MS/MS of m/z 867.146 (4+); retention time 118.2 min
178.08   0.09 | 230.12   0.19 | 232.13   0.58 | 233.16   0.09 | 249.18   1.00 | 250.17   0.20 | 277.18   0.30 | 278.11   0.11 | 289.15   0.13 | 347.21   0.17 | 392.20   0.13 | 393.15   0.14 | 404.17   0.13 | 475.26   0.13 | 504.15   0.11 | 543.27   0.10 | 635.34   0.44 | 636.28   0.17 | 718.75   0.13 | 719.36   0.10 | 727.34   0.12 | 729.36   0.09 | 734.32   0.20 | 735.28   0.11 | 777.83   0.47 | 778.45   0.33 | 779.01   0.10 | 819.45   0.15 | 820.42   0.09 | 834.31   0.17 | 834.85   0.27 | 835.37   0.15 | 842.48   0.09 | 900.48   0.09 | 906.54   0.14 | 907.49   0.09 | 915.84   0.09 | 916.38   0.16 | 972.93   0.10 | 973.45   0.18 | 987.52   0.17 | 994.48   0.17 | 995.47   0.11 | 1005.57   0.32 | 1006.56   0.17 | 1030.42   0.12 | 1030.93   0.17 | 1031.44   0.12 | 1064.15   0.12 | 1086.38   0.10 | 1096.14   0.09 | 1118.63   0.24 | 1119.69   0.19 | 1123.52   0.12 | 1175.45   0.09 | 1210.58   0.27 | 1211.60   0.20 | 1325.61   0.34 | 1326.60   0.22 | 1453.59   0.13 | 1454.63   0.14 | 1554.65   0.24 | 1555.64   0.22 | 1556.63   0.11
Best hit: YLDGEKLSVLC(cam)QDNYLTQDSEEMVC(cam)KDGR
Confidence: very strong, 99%
Modified residues: carbamidomethylation on C11 and carbamidomethylation on C25 | Molecular formula: C144H229N39O54S3 | Theoretical neutral mass: 3464.5534 Da | Matched intensity: 71% | Backbone bonds with an ion: 21 of 28 | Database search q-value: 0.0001 | From protein: Complement factor H (Cfh, P06909) | Location: 826-854 | Species: Mus musculus | Order taken from the database: Y1-L2, G4-L7, C11-Q12, E22-M23, G28-R29
Matched peaks: {"232.13": "y2+", "347.21": "y3+", "475.26": "y4+", "635.34": "y5+", "734.32": "y6+", "994.48": "y8+", "1123.52": "y9+", "1210.58": "y10+", "1325.61": "y11+", "1453.59": "y12+", "727.34": "y12++", "1554.65": "y13+", "777.83": "y13++", "834.85": "y14++", "916.38": "y15++", "972.93": "y16++", "1030.93": "y17++", "1064.15": "y27+++", "277.18": "b2+", "392.20": "b3+", "819.45": "b7+", "906.54": "b8+", "1005.57": "b9+", "1118.63": "b10+", "987.52": "b9-H2O+", "249.18": "a2+", "636.28": "y5+ 13C", "735.28": "y6+ 13C", "820.42": "b7+ 13C", "907.49": "b8+ 13C", "995.47": "y8+ 13C", "1006.56": "b9+ 13C", "1119.69": "b10+ 13C", "1211.60": "y10+ 13C", "1326.60": "y11+ 13C", "1454.63": "y12+ 13C", "1555.64": "y13+ 13C"}

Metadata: Origin (species): Mus musculus. Proteins were subjected to digestion with trypsin. Fragments were measured at unit resolution, so match them within 0.5 m/z.